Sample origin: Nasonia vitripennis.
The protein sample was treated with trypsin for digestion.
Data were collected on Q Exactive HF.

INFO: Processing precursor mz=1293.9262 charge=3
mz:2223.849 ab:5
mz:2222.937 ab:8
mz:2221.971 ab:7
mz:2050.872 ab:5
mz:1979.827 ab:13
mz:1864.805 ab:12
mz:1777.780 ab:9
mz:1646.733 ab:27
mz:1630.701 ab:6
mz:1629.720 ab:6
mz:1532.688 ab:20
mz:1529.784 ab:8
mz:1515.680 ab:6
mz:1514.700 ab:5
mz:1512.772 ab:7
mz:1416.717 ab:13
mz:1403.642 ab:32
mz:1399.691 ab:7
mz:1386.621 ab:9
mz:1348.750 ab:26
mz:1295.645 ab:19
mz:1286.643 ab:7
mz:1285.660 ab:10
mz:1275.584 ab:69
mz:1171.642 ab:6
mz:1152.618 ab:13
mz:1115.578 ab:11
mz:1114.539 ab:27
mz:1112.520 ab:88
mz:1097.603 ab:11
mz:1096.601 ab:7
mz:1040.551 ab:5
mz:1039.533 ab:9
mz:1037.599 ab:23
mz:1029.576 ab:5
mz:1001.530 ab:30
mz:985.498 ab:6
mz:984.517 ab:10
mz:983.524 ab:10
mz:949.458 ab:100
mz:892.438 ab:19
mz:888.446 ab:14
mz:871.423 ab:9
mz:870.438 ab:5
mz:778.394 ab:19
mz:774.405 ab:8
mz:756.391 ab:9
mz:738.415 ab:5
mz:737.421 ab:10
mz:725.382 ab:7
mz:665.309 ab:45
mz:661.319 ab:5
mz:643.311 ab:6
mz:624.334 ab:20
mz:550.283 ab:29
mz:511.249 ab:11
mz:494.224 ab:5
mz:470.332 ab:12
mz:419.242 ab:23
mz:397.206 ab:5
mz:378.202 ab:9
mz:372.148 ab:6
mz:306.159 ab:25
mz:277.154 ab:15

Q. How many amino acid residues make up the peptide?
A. 34 residues.

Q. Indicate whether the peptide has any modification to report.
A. No modification to report.

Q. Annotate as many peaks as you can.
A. 306.159 y(2) +MR; 419.242 y(3) +L; 550.283 y(4) +M; 665.309 y(5) +D; 778.394 y(6) +I; 892.438 y(7) +N; 949.458 y(8) +G; 1112.520 y(9) +Y; 1275.584 y(10) +Y; 1403.642 y(11) +Q; 1532.688 y(12) +E; 1646.733 y(13) +N; 1777.780 y(14) +M; 1864.805 y(15) +S; 1979.827 y(16) +D; 2050.872 y(17) +A; 277.154 b(2) +IY; 378.202 b(3) +T; 661.319 b(6) +PEG; 774.405 b(7) +L; 888.446 b(8) +N; 1001.530 b(9) +I; 1171.642 b(11) +LG; 1416.717 b(13) +NM; 1386.621 y(11)-NH3; 643.311 b(6)-H2O; 756.391 b(7)-H2O; 870.438 b(8)-H2O; 871.423 b(8)-NH3; 983.524 b(9)-H2O; 1096.601 b(10)-H2O; 1399.691 b(13)-NH3; 1512.772 b(14)-NH3; 372.148 internal NEQ; 397.206 internal PEGL; 511.249 internal PEGLN; 624.334 internal PEGLNI

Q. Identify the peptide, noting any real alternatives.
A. IYTPEGLNILGNMIEGNADSMNEQYYGNIDMLMR, probability 99%

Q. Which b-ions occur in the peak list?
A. b2, b3, b6, b7, b8, b9, b11 and b13.